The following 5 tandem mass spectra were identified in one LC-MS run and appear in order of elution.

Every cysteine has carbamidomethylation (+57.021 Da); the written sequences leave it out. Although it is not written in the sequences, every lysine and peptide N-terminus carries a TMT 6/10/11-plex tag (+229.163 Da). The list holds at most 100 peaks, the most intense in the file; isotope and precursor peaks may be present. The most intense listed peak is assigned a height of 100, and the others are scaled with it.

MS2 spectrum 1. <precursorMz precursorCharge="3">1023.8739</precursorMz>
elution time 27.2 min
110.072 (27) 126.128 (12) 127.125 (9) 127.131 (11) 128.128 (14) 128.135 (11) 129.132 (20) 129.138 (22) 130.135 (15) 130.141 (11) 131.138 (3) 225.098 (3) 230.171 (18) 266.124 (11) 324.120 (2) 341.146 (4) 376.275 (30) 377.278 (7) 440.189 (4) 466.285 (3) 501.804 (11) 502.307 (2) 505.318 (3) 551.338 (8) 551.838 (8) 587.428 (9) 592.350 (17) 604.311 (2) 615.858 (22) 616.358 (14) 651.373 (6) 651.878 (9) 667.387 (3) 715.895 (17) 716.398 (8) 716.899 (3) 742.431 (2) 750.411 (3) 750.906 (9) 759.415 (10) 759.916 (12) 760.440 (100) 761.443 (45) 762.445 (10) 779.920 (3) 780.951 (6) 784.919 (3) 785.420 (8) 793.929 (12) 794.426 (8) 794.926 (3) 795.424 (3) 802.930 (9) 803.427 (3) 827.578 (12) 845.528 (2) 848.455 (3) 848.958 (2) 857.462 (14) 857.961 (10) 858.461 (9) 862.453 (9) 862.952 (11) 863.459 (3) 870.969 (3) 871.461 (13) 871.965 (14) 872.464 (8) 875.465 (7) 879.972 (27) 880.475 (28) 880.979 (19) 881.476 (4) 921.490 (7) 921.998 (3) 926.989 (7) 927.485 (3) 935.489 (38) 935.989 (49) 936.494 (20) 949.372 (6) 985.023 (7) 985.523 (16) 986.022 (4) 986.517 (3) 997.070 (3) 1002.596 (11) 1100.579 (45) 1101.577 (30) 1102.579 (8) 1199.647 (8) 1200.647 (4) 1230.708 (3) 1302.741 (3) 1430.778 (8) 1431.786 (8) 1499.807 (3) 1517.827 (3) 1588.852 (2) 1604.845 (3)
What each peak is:
376.275,y1 +K
505.318,y2 +E
592.350,y3 +S
760.440,y5 +PA
875.465,y6 +D
1100.579,y8 +PQ
1199.647,y9 +V
587.428,b1 +K
466.285,b4^2 +QES
1002.596,b5 +A
501.804,b5^2
551.338,b6^2 +V
1230.708,b7 +E
615.858,b7^2
651.373,b8^2 +A
1430.778,b9 +E
715.895,b9^2
1517.827,b10 +S
759.415,b10^2
1604.845,b11 +S
802.930,b11^2
871.461,b12^2 +H
935.489,b13^2 +Q
985.023,b14^2 +V
742.431,y5-H2O
857.462,y6-H2O
985.523,y7-H2O
1499.807,b10-H2O
750.411,b10-H2O^2
750.906,b10-NH3^2
793.929,b11-H2O^2
862.453,b12-H2O^2
862.952,b12-NH3^2
225.098,SH internal
266.124,HQ internal
341.146,PQD internal
440.189,SSHQ internal
110.072,Imm-H
230.171,whole tag
126.128,reporter ion
127.125,reporter ion
127.131,reporter ion
128.128,reporter ion
128.135,reporter ion
129.132,reporter ion
129.138,reporter ion
130.135,reporter ion
130.141,reporter ion
131.138,reporter ion
377.278,y1 13C
502.307,b5^2 13C
551.838,b6^2 13C
616.358,b7^2 13C
651.878,b8^2 13C
716.398,b9^2 13C
716.899,b9^2 13C2
759.916,b10^2 13C
761.443,y5 13C
762.445,y5 13C2
794.426,b11-H2O^2 13C
794.926,b11-H2O^2 13C2
795.424,b11-H2O^2 13C3
803.427,b11^2 13C
858.461,y6-H2O 13C
863.459,b12-NH3^2 13C
871.965,b12^2 13C
872.464,b12^2 13C2
935.989,b13^2 13C
936.494,b13^2 13C2
1101.577,y8 13C
1102.579,y8 13C2
1200.647,y9 13C
1431.786,b9 13C
What it could be:
  KQESAVEAESSHQVPQDPASEK with an M+1 precursor [99%]
Modifications: only the fixed ones | Theoretical neutral mass: 3067.6031 Da | Bonds covered: 17 of 21 | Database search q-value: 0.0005 | Source protein: Transforming, acidic coiled-coil containing protein 2 (Tacc2, E9Q8T1) | Organism: Mus musculus

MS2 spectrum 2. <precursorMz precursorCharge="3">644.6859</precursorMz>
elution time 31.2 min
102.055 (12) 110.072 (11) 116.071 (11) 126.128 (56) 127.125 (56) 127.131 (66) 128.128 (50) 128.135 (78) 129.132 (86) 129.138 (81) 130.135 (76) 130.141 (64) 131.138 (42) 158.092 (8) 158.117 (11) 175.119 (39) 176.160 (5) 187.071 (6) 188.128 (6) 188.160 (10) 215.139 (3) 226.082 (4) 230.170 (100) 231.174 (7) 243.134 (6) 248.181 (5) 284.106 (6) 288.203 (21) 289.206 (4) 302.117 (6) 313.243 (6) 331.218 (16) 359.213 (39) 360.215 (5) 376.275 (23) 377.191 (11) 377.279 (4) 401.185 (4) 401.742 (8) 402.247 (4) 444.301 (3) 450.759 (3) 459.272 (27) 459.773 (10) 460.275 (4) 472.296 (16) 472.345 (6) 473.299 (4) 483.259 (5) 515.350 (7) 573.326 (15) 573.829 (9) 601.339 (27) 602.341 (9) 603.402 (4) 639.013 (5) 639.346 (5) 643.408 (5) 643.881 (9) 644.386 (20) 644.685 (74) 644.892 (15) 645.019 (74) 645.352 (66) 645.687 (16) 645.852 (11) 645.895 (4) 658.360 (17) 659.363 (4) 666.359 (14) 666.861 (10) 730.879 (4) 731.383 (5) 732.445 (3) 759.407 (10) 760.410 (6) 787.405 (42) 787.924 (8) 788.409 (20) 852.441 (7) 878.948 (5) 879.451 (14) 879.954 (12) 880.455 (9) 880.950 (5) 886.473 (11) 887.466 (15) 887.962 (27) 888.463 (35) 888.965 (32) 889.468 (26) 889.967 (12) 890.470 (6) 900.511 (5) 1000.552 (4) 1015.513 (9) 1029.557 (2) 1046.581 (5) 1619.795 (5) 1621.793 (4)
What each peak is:
175.119,y1 +R
459.272,y5^2
1046.581,y6 +E
573.326,y7^2 +V
666.359,y9^2 +GE
730.879,y10^2 +E
359.213,b1 +E
472.296,b2 +L
601.339,b3 +E
658.360,b4 +G
787.405,b5 +E
886.473,b6 +V
1015.513,b7 +E
158.092,y1-NH3
515.350,y2-NH3
900.511,y5-NH3
450.759,y5-NH3^2
1029.557,y6-NH3
331.218,a1
444.301,a2
759.407,a5
639.013,p-NH3^3
644.685,p^3
102.055,Imm-E
230.170,whole tag
126.128,reporter ion
127.125,reporter ion
127.131,reporter ion
128.128,reporter ion
128.135,reporter ion
129.132,reporter ion
129.138,reporter ion
130.135,reporter ion
130.141,reporter ion
131.138,reporter ion
231.174,whole tag 13C
360.215,b1 13C
459.773,y5^2 13C
460.275,y5^2 13C2
473.299,b2 13C
573.829,y7^2 13C
602.341,b3 13C
639.346,p-NH3^3 13C
645.019,p^3 13C
645.352,p^3 13C2
645.687,p^3 13C3
659.363,b4 13C
666.861,y9^2 13C
731.383,y10^2 13C
760.410,a5 13C
788.409,b5 13C
What it could be:
  ELEGEVENE[+14.0157]QKR [90%]
Modifications: methylation on E9 | Theoretical neutral mass: 1931.0366 Da | Bonds covered: 8 of 11 | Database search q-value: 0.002

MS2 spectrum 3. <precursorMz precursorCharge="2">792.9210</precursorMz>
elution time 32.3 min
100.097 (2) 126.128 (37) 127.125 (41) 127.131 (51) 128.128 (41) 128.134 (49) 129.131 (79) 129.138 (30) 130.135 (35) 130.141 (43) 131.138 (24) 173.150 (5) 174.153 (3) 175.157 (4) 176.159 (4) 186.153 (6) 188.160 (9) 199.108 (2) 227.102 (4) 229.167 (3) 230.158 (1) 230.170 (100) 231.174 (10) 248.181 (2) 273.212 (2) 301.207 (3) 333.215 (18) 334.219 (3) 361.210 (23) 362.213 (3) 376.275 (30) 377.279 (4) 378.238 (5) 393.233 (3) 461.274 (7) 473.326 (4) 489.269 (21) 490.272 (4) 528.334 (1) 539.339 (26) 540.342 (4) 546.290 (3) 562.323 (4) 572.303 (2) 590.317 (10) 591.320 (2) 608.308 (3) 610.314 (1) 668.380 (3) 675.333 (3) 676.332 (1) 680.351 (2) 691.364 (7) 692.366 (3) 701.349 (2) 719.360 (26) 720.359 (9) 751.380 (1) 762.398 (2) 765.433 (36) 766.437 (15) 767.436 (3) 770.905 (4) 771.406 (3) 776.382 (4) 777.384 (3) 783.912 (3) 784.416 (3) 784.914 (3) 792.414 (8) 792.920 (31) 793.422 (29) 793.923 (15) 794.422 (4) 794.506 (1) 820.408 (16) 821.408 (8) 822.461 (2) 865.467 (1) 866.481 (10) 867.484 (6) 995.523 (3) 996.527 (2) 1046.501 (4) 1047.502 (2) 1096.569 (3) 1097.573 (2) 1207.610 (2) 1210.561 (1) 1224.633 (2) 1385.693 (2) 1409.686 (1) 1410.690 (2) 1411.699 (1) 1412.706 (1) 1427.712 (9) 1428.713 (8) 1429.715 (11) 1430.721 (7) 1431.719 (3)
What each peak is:
376.275,y1 +K
539.339,y2 +Y
668.380,y3 +E
765.433,y4 +P
866.481,y5 +T
995.523,y6 +E
1096.569,y7 +T
1224.633,y8 +Q
361.210,b1 +M
489.269,b2 +Q
590.317,b3 +T
719.360,b4 +E
820.408,b5 +T
1046.501,b7 +PE
1207.610,y8-NH3
572.303,b3-H2O
701.349,b4-H2O
333.215,a1
461.274,a2
562.323,a3
691.364,a4
792.414,a5
783.912,p-H2O^2
792.920,p^2
199.108,TP internal
227.102,PE internal
230.170,whole tag
126.128,reporter ion
127.125,reporter ion
127.131,reporter ion
128.128,reporter ion
128.134,reporter ion
129.131,reporter ion
129.138,reporter ion
130.135,reporter ion
130.141,reporter ion
131.138,reporter ion
231.174,whole tag 13C
334.219,a1 13C
362.213,b1 13C
377.279,y1 13C
490.272,b2 13C
540.342,y2 13C
591.320,b3 13C
692.366,a4 13C
720.359,b4 13C
766.437,y4 13C
767.436,y4 13C2
784.416,p-H2O^2 13C
784.914,p-H2O^2 13C2
793.422,p^2 13C
793.923,p^2 13C2
794.422,p^2 13C3
821.408,b5 13C
867.484,y5 13C
996.527,y6 13C
1047.502,b7 13C
1097.573,y7 13C
What it could be:
  MQTETPEYK [99%]
Modifications: only the fixed ones | Theoretical neutral mass: 1583.8271 Da | Bonds covered: 8 of 8 | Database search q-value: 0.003 | Cleavage: one end was not made by the enzyme

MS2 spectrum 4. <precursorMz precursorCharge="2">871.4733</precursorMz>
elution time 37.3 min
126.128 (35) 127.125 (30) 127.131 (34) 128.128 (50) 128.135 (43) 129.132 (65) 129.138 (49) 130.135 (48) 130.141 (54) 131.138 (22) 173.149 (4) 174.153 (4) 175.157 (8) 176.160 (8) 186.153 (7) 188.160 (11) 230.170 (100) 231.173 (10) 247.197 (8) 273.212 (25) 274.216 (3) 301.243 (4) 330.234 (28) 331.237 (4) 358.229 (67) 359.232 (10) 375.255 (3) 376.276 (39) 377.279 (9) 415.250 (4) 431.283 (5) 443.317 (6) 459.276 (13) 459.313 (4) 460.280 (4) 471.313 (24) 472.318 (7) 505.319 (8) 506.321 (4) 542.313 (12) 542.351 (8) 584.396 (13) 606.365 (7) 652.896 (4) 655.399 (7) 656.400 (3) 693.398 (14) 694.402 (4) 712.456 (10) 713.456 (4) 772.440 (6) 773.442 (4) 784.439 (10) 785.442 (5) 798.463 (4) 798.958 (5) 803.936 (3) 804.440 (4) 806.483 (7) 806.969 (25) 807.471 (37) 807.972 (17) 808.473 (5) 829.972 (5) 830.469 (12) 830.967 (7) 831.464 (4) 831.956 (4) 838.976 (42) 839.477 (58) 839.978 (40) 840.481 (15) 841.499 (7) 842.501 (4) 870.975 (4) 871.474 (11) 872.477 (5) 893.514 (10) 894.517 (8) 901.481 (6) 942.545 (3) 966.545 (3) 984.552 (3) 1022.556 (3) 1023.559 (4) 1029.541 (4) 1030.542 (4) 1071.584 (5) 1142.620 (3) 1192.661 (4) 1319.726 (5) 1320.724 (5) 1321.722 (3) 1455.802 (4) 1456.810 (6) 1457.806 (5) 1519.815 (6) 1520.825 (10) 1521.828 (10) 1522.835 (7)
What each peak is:
376.276,y1 +K
505.319,y2 +E
606.365,y3 +T
693.398,y4 +S
806.483,y5 +L
893.514,y6 +S
1022.556,y7 +E
358.229,b1 +Q
459.276,b2 +T
1319.726,y10-CH4SO
542.313,b3-CH4SO
655.399,b4-CH4SO
784.439,b5-CH4SO
871.474,b6-CH4SO
984.552,b7-CH4SO
1071.584,b8-CH4SO
330.234,a1
431.283,a2
838.976,p-CH4SO^2
870.975,p^2
230.170,whole tag
126.128,reporter ion
127.125,reporter ion
127.131,reporter ion
128.128,reporter ion
128.135,reporter ion
129.132,reporter ion
129.138,reporter ion
130.135,reporter ion
130.141,reporter ion
131.138,reporter ion
231.173,whole tag 13C
331.237,a1 13C
359.232,b1 13C
377.279,y1 13C
460.280,b2 13C
506.321,y2 13C
656.400,b4-CH4SO 13C
694.402,y4 13C
785.442,b5-CH4SO 13C
839.477,p-CH4SO^2 13C
839.978,p-CH4SO^2 13C2
840.481,p-CH4SO^2 13C3
872.477,b6-CH4SO 13C
894.517,y6 13C
1023.559,y7 13C
1320.724,y10-CH4SO 13C
1321.722,y10-CH4SO 13C2
What it could be:
  QTM[+15.9949]LESLSTEK with an M+1 precursor [90%]
Modifications: oxidation on M3 | Theoretical neutral mass: 1739.9381 Da | Bonds covered: 9 of 10 | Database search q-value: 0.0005 | Source protein: Golgin subfamily A member 5 (Golga5, Q9QYE6) | Organism: Mus musculus

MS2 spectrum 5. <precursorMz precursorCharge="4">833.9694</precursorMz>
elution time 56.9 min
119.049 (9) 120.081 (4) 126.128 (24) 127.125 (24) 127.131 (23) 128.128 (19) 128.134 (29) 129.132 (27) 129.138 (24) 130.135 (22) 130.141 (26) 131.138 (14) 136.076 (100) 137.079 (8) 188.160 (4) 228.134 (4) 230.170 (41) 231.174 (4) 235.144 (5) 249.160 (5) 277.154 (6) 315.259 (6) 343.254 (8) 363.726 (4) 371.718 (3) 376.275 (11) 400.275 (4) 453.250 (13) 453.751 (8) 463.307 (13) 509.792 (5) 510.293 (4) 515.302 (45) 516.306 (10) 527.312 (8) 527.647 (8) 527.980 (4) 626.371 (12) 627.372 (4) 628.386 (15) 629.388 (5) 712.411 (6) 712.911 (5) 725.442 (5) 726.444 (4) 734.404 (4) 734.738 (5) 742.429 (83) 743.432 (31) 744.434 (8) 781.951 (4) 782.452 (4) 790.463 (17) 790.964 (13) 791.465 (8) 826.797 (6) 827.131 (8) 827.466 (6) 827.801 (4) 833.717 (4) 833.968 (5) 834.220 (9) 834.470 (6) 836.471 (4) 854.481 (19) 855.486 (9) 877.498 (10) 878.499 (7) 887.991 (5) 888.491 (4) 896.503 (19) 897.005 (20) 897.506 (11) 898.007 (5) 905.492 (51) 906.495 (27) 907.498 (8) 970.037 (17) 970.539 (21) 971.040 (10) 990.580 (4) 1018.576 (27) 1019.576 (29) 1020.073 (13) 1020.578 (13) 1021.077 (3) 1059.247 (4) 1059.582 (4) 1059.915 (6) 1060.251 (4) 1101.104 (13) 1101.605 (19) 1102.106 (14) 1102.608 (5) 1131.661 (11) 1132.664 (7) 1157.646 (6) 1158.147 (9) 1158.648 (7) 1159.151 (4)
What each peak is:
376.275,y1 +K
463.307,y2 +S
626.371,y3 +Y
725.442,y4 +V
854.481,y5 +E
712.411,y8^2 +PKD
790.463,y9^2 +R
527.312,y9^3
896.503,y11^2 +PD
970.037,y12^2 +F
1019.576,y13^2 +V
1101.104,y14^2 +Y
734.404,y14^3
1157.646,y15^2 +I
343.254,b1 +L
400.275,b2 +G
515.302,b3 +D
628.386,b4 +L
742.429,b5 +N
905.492,b6 +Y
1018.576,b7 +L
1131.661,b8 +I
826.797,b17^3
836.471,y5-H2O
781.951,y9-NH3^2
887.991,y11-NH3^2
315.259,a1
877.498,a6
990.580,a7
833.717,p^4
228.134,LN internal
249.160,YL-CO internal
277.154,YL internal
726.444,DRPK internal
120.081,Imm-F
136.076,Imm-Y
230.170,whole tag
126.128,reporter ion
127.125,reporter ion
127.131,reporter ion
128.128,reporter ion
128.134,reporter ion
129.132,reporter ion
129.138,reporter ion
130.135,reporter ion
130.141,reporter ion
131.138,reporter ion
137.079,Imm-Y 13C
231.174,whole tag 13C
516.306,b3 13C
527.647,y9^3 13C
527.980,y9^3 13C2
627.372,y3 13C
629.388,b4 13C
712.911,y8^2 13C
734.738,y14^3 13C
743.432,b5 13C
744.434,b5 13C2
782.452,y9-NH3^2 13C
790.964,y9^2 13C
791.465,y9^2 13C2
827.131,b17^3 13C
827.466,b17^3 13C2
827.801,b17^3 13C3
833.968,p^4 13C
834.220,p^4 13C2
834.470,p^4 13C3
855.486,y5 13C
878.499,a6 13C
888.491,y11-NH3^2 13C
897.005,y11^2 13C
897.506,y11^2 13C2
898.007,y11^2 13C3
906.495,b6 13C
907.498,b6 13C2
970.539,y12^2 13C
971.040,y12^2 13C2
1020.073,y13^2 13C
1020.578,y13^2 13C2
1021.077,y13^2 13C3
1101.605,y14^2 13C
1102.106,y14^2 13C2
1102.608,y14^2 13C3
1132.664,b8 13C
1158.147,y15^2 13C
1158.648,y15^2 13C2
1159.151,y15^2 13C3
What it could be:
  LGDLNYLIYVFPDRPKDEVYSK with an M+1 precursor [99%]
Modifications: only the fixed ones | Theoretical neutral mass: 3330.8473 Da | Bonds covered: 18 of 21 | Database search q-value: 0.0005 | Source protein: Signal transducer and activator of transcription 5B (Stat5b, P42232) | Organism: Mus musculus

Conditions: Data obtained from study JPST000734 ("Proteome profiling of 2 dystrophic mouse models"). The sample was obtained from Mus musculus. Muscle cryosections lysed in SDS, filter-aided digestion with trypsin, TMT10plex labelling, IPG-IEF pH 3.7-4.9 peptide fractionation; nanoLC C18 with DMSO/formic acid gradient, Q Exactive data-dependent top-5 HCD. Experimental condition: strain: C57BL/6 background; material: tibialis anterior muscle; health: mixed: healthy and Duchenne muscular dystrophy models; multiplexed genotypes: wild type, mdx, mdx52 (3 mice each); fraction: IEF fraction 55. The proteins were cleaved with trypsin. Spectra were recorded on Q Exactive using HCD fragmentation.